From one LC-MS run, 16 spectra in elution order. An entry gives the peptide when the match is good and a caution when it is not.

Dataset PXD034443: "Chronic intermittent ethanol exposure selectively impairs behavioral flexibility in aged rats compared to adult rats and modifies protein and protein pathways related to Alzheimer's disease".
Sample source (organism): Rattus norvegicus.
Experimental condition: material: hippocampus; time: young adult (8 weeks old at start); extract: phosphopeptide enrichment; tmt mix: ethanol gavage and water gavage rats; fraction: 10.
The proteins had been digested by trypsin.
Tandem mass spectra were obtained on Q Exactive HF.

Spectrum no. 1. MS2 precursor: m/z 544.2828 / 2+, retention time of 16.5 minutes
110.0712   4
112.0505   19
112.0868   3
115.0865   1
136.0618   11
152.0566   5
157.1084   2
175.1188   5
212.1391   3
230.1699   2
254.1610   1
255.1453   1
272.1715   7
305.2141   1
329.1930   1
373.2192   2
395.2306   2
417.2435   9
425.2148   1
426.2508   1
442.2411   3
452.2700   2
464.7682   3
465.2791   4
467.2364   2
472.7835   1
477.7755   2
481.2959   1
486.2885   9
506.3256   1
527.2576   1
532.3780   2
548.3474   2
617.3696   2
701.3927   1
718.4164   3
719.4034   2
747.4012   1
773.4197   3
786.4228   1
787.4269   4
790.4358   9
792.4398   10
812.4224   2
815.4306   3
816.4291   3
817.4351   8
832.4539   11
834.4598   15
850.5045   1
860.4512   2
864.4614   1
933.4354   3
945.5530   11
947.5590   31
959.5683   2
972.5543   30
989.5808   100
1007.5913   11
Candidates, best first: none found

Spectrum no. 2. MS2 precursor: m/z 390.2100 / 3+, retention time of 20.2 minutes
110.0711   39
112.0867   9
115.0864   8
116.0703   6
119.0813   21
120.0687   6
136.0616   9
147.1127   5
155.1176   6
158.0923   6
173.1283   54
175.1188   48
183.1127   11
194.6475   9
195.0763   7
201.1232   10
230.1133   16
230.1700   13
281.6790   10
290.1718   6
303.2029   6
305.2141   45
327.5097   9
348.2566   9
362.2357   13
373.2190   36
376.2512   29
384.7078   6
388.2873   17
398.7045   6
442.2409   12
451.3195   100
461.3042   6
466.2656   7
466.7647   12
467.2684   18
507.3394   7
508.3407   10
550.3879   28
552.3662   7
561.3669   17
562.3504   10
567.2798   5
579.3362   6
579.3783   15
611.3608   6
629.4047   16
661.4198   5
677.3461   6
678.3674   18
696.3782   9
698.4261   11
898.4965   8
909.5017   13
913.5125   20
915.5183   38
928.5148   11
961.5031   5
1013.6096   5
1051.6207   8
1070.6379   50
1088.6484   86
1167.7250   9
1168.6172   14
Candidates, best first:
* [TMTpro]-APRS[Phospho]PTR, 50%
Assignments:
mz,ion
112.0867,immonium R-NH3
158.0923,y(1)-NH3
175.1188,y(1)
305.2141,cleaved tag
348.2566,a(1)
373.2190,y(3)
376.2512,b(1)
398.7045,b(4)(2+)
442.2409,y(4)-H3PO4
629.4047,b(3)
698.4261,b(4)-H3PO4
1168.6172,precursor

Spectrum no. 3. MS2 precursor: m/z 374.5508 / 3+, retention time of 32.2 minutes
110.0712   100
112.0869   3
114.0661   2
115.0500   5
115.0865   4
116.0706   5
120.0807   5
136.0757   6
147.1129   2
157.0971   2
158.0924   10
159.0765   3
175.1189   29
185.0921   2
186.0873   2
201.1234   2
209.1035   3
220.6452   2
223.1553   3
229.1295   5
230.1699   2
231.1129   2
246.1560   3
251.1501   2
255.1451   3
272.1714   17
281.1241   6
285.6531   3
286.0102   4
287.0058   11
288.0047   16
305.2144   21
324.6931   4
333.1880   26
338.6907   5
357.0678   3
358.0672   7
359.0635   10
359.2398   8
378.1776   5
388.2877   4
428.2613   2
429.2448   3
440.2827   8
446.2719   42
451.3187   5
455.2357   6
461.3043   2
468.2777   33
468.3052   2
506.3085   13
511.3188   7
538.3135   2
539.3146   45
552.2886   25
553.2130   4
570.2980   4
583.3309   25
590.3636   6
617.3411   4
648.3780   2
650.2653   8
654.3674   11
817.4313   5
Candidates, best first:
* [TMTpro]-YAHLSAR, 90%
Error: -0.7 ppm
Assignments:
mz,ion
110.0712,immonium H
112.0869,immonium R-NH3
136.0757,immonium Y
158.0924,y(1)-NH3
159.0765,int SA
175.1189,y(1)
201.1234,int LS
209.1035,int AH
223.1553,int HL-CO
229.1295,y(2)-NH3
246.1560,y(2)
251.1501,int HL
305.2144,cleaved tag
333.1880,y(3)
338.6907,b(3)(2+)
428.2613,y(4)-H2O
429.2448,y(4)-NH3
440.2827,a(1)
446.2719,y(4)
468.2777,b(1)
511.3188,a(2)
539.3146,b(2)
583.3309,y(5)
648.3780,a(3)
654.3674,y(6)

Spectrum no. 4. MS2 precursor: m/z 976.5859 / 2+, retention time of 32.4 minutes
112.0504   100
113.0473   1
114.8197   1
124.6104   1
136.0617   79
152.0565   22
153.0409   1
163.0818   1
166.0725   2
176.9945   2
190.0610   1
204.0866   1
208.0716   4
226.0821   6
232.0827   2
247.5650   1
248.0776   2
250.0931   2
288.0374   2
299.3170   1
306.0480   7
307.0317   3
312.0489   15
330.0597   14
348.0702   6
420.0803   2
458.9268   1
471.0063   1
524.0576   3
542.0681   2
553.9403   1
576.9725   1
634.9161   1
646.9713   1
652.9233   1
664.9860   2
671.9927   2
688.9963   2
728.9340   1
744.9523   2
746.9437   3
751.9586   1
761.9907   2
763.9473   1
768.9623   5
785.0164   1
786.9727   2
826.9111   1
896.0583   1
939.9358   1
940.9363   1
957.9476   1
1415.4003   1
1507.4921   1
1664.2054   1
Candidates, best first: unknown

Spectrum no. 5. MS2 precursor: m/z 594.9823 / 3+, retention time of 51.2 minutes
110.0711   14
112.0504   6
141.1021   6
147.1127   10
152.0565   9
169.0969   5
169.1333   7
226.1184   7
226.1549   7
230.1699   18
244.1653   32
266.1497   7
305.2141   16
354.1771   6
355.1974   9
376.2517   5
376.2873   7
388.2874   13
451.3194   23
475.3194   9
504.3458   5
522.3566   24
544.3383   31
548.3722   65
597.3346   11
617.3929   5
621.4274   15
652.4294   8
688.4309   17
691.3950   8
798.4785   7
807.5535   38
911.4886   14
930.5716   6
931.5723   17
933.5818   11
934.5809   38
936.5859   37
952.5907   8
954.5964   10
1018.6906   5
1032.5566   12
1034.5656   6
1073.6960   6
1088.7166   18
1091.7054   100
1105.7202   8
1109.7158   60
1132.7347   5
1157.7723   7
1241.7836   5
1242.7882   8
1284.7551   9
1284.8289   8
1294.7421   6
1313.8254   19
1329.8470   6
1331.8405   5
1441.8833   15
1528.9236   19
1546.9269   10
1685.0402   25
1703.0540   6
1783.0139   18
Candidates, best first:
* [TMTpro]-LEGSHT[Phospho]PEPK[TMTpro], 45%
Assignments:
mz,ion
110.0711,immonium H
305.2141,cleaved tag
451.3194,y(1)
548.3722,y(2)
691.3950,b(4)
911.4886,b(6)-H3PO4

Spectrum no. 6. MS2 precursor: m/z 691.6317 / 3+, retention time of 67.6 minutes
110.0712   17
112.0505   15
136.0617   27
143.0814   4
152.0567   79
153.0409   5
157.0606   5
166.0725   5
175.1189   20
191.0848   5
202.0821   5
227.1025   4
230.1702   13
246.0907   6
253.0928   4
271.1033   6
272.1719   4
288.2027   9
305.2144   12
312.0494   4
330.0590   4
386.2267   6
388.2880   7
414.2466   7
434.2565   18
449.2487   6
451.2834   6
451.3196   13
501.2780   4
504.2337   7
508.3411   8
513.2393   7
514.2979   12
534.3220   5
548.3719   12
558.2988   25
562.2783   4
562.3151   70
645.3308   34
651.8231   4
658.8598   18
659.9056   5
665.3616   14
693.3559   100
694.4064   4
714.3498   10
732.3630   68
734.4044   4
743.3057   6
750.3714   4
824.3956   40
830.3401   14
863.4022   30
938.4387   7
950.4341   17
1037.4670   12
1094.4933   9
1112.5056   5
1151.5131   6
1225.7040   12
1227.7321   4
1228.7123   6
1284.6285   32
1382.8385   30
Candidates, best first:
* [TMTpro]-EQMMNSSMSSGSGS[Phospho]LR, 85%
* [TMTpro]-EQMMNSSMSSGS[Phospho]GSLR, 15%
Error: +1.6 ppm | Source protein: Disks large homolog 3 (Dlg3, Q62936)
Assignments, taking the likeliest candidate:
mz,ion
175.1189,y(1)
202.0821,int NS
246.0907,int MN
288.2027,y(2)
305.2144,cleaved tag
414.2466,y(4)-H3PO4
434.2565,b(1)
501.2780,y(5)-H3PO4
534.3220,a(2)
558.2988,y(6)-H3PO4
562.3151,b(2)
645.3308,y(7)-H3PO4
665.3616,a(3)
693.3559,b(3)
732.3630,y(8)-H3PO4
743.3057,y(7)
824.3956,b(4)
830.3401,y(8)
863.4022,y(9)-H3PO4
938.4387,b(5)
950.4341,y(10)-H3PO4
1037.4670,y(11)-H3PO4
1094.4933,b(7)-H2O
1112.5056,b(7)
1151.5131,y(12)-H3PO4

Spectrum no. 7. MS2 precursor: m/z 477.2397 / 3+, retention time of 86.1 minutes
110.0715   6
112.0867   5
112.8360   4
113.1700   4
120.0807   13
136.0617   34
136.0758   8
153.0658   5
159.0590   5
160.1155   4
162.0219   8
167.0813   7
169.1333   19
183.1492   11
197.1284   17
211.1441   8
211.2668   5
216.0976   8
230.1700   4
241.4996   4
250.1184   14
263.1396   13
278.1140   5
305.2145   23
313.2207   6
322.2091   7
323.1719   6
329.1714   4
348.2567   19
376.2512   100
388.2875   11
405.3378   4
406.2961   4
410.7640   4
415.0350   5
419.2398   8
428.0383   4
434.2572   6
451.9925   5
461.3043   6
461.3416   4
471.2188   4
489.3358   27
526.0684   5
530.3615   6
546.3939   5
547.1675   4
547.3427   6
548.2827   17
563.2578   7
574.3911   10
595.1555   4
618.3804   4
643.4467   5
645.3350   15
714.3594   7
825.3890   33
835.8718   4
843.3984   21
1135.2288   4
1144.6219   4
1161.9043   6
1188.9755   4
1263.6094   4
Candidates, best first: no reliable match

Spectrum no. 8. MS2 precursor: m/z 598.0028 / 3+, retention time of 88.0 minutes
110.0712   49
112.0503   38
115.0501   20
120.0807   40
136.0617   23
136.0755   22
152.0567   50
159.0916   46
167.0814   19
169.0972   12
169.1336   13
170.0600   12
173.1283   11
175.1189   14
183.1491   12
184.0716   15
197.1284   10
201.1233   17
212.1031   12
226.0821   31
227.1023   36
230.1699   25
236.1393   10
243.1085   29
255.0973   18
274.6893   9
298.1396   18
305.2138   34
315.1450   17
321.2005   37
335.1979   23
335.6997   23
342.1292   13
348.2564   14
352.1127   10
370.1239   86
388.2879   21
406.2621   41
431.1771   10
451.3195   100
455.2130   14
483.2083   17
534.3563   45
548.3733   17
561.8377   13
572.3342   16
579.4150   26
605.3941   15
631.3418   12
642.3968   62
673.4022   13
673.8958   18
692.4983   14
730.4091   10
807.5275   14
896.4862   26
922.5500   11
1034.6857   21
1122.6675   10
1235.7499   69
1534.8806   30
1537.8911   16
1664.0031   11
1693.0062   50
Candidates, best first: no reliable match

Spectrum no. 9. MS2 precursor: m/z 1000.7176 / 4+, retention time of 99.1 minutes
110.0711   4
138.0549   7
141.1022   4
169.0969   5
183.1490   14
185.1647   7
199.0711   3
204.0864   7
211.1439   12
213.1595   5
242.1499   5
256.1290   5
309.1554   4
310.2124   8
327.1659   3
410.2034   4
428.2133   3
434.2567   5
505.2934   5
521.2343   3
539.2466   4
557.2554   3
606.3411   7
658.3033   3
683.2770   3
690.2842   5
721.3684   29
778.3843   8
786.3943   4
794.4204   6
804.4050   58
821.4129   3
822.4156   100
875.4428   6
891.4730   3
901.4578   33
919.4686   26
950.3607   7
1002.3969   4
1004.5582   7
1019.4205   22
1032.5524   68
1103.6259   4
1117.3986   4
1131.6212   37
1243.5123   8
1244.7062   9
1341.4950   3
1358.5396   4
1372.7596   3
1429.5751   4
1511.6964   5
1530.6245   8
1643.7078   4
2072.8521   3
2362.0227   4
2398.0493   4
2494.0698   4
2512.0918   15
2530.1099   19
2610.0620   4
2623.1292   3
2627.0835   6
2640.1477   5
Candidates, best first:
* [TMTpro]-EATDTPIVIQPASATETTQLTADSHPS[Phospho]YHTDGFN, 98%
Error: +0.7 ppm | Source protein: DnaJ homolog subfamily C member 5 (Dnajc5, P60905)
Assignments:
mz,ion
110.0711,immonium H
141.1022,int PA-CO
169.0969,int PA
183.1490,int PI-CO
185.1647,int IV-CO
211.1439,int PI
213.1595,int IV
242.1499,int IQ
256.1290,int PAS
310.2124,int PIV
327.1659,int PASA
428.2133,int PASAT
434.2567,b(1)
505.2934,b(2)
557.2554,int PASATE
606.3411,b(3)
690.2842,y(6)
721.3684,b(4)
794.4204,a(5)
804.4050,b(5)-H2O
822.4156,b(5)
891.4730,a(6)
901.4578,b(6)-H2O
919.4686,b(6)
1004.5582,a(7)
1019.4205,y(9)-H3PO4
1032.5524,b(7)
1103.6259,a(8)
1117.3986,y(9)
1131.6212,b(8)
1243.5123,y(11)-H3PO4
1244.7062,b(9)
1341.4950,y(11)
1358.5396,y(12)-H3PO4
1372.7596,b(10)
1429.5751,y(13)-H3PO4
1530.6245,y(14)-H3PO4
1643.7078,y(15)-H3PO4
2362.0227,y(22)-H3PO4
2530.1099,y(24)-H3PO4
2610.0620,y(24)-H2O

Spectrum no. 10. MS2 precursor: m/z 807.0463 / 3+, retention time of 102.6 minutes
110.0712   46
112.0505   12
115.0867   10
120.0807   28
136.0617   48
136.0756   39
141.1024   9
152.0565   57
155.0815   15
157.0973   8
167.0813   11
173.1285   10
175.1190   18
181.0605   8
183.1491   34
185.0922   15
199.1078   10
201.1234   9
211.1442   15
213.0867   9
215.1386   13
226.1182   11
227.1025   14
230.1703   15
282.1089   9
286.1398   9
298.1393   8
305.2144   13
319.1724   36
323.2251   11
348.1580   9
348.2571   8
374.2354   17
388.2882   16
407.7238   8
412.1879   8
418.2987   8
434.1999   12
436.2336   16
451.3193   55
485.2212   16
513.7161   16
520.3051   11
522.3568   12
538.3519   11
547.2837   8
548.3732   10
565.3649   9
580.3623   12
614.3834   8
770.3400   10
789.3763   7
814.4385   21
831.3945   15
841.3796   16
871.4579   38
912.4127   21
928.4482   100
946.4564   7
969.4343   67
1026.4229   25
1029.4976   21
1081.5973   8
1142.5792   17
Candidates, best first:
* [TMTpro]-S[Phospho]PSGGAAGPLLTPSQS[Phospho]LDGSR, 65%
* [TMTpro]-S[Phospho]PSGGAAGPLLTPS[Phospho]QSLDGSR, 25%
Source protein: Potassium channel tetramerization domain containing 12 (Kctd12, A0A8I5Y7I2)
Assignments, taking the likeliest candidate:
mz,ion
175.1190,y(1)
226.1182,int AGP
286.1398,int TPS
305.2144,cleaved tag
319.1724,y(3)
434.1999,y(4)
513.7161,y(9)(2+)
547.2837,y(5)
770.3400,b(5)
814.4385,b(7)-H3PO4
831.3945,y(8)-H3PO4
841.3796,b(6)
871.4579,b(8)-H3PO4
912.4127,b(7)
928.4482,y(9)-H3PO4
969.4343,b(8)
1026.4229,y(9)
1029.4976,y(10)-H3PO4
1081.5973,b(10)-H3PO4
1142.5792,y(11)-H3PO4

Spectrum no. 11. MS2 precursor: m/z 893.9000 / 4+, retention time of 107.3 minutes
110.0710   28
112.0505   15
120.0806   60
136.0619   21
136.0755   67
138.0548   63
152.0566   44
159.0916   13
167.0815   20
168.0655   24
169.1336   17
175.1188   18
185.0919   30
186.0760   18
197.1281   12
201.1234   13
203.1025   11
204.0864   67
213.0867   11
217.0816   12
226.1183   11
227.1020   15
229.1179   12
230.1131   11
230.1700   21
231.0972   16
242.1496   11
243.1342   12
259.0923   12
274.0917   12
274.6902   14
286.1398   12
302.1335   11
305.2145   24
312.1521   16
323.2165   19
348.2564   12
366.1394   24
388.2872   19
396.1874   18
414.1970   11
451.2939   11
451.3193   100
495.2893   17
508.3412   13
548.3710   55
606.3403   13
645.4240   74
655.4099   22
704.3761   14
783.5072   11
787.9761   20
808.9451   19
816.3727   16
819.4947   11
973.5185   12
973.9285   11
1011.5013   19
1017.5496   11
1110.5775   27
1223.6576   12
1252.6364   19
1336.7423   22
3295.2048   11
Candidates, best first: not identified

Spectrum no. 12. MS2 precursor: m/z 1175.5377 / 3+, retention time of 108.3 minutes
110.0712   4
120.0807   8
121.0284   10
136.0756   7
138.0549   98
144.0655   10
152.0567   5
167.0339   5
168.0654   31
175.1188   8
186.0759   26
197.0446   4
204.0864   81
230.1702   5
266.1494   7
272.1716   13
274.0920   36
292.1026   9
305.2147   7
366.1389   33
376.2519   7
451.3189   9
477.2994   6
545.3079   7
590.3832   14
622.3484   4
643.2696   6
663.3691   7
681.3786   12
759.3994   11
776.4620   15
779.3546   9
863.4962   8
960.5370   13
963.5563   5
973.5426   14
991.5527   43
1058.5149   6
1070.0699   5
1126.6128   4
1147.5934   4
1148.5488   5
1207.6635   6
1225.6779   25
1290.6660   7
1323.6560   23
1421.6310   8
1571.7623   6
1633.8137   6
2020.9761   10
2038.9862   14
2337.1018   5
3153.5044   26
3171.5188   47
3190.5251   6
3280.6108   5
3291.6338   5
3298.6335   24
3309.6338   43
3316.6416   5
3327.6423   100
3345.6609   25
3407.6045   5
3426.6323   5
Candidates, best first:
* [TMTpro]-ATLWSQPSDSQQYFC[Carbamidomethyl]PPAPLS[Phospho]PSS[Phospho]RPR, 55%
* [TMTpro]-ATLWSQPSDSQQYFC[Carbamidomethyl]PPAPLS[Phospho]PS[Phospho]SRPR, 45%
Source protein: Septin-4 (Septin4, A0A096MJN4)
Assignments, taking the likeliest candidate:
mz,ion
120.0807,immonium F
136.0756,immonium Y
175.1188,y(1)
266.1494,int PPA
272.1716,y(2)
305.2147,cleaved tag
376.2519,b(1)
477.2994,b(2)
590.3832,b(3)
643.2696,int PSDSQQ
681.3786,y(6)-H3PO4
776.4620,b(4)
779.3546,y(6)
863.4962,b(5)
963.5563,a(6)
973.5426,b(6)-H2O
991.5527,b(6)
1058.5149,y(9)-H3PO4
1290.6660,b(9)
1323.6560,y(12)-H3PO4
1421.6310,y(12)
1633.8137,b(12)

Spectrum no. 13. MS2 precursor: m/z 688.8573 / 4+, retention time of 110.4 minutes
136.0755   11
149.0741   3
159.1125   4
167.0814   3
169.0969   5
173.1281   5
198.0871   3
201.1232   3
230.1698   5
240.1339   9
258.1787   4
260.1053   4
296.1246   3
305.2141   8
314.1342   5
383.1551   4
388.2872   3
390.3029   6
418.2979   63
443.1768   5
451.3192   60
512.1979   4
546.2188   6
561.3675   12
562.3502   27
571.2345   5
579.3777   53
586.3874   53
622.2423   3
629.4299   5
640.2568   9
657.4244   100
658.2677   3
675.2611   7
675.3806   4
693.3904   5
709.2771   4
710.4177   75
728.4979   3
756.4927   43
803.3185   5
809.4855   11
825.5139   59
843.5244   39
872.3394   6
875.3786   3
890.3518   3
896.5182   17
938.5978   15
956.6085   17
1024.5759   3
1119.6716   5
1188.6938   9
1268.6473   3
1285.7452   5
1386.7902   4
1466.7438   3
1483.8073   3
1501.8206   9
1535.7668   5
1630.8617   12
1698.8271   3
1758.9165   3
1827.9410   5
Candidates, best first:
* [TMTpro]-LPAAVSLYS[Phospho]PTDEQSVMQK[TMTpro], 99%
Error: -1.8 ppm | Source protein: Protein piccolo (Pclo, Q9JKS6)
Assignments:
mz,ion
136.0755,immonium Y
169.0969,int PA
173.1281,int SL-CO
201.1232,int SL
240.1339,int PAA
260.1053,int MQ
296.1246,int PTD-H2O
305.2141,cleaved tag
314.1342,int PTD
390.3029,a(1)
418.2979,b(1)
443.1768,int PTDE
451.3192,y(1)
561.3675,y(2)-H2O
562.3502,y(2)-NH3
571.2345,int PTDEQ
579.3777,y(2)
586.3874,b(3)
629.4299,a(4)
657.4244,b(4)
658.2677,int PTDEQS
693.3904,y(3)-NH3
710.4177,y(3)
728.4979,a(5)
756.4927,b(5)
809.4855,y(4)
825.5139,b(6)-H2O
843.5244,b(6)
896.5182,y(5)
938.5978,b(7)-H2O
956.6085,b(7)
1024.5759,y(6)
1119.6716,b(8)
1188.6938,b(9)-H3PO4
1268.6473,y(8)
1285.7452,b(10)-H3PO4
1386.7902,b(11)-H3PO4
1466.7438,y(10)
1501.8206,b(12)-H3PO4
1535.7668,y(11)-H3PO4
1630.8617,b(13)-H3PO4
1698.8271,y(12)-H3PO4
1758.9165,b(14)-H3PO4

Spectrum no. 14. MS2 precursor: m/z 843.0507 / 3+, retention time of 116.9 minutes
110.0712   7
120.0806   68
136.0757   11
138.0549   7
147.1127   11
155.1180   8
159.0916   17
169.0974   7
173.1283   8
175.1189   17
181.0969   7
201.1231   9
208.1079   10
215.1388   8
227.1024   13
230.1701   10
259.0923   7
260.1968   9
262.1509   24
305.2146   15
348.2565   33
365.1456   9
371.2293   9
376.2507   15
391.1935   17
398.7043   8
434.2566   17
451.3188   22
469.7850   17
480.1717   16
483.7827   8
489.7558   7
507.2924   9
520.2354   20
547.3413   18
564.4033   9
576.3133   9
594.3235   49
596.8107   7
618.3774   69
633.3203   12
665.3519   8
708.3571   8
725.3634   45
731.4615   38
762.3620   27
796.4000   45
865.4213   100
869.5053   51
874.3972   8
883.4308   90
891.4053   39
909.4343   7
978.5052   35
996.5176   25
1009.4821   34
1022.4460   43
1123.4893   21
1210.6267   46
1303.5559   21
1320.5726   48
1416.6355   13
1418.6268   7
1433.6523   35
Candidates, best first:
* [TMTpro]-AMSMASILT[Phospho]NTMEELEESR, 95%
Error: -3.0 ppm
Assignments:
mz,ion
173.1283,int SI-CO
175.1189,y(1)
201.1231,int SI
259.0923,int EE
262.1509,y(2)
305.2146,cleaved tag
348.2565,a(1)
376.2507,b(1)
391.1935,y(3)
507.2924,b(2)
520.2354,y(4)
576.3133,b(3)-H2O
594.3235,b(3)
633.3203,y(5)
725.3634,b(4)
762.3620,y(6)
796.4000,b(5)
865.4213,b(6)-H2O
883.4308,b(6)
891.4053,y(7)
978.5052,b(7)-H2O
996.5176,b(7)
1022.4460,y(8)
1123.4893,y(9)
1320.5726,y(11)-H3PO4
1433.6523,y(12)-H3PO4

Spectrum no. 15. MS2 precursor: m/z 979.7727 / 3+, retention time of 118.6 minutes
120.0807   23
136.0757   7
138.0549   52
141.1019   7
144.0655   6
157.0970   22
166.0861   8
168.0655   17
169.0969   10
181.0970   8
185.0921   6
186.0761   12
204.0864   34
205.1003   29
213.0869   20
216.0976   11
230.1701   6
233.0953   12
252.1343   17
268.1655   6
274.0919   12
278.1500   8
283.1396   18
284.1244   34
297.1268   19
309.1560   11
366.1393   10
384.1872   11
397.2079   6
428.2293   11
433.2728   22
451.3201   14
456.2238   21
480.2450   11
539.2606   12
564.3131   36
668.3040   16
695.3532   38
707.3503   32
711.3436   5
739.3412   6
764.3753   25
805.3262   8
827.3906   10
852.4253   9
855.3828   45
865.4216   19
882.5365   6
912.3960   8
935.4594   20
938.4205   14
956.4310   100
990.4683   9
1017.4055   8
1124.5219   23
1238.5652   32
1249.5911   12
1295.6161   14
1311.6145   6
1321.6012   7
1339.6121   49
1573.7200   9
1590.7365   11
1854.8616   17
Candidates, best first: no confident match

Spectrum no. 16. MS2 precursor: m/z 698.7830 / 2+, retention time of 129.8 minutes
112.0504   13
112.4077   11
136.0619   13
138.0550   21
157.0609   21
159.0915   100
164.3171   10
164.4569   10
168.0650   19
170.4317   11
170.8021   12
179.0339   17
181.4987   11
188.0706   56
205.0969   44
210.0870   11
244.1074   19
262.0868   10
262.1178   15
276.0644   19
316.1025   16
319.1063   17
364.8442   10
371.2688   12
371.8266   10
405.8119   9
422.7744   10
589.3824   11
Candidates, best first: no peptide assigned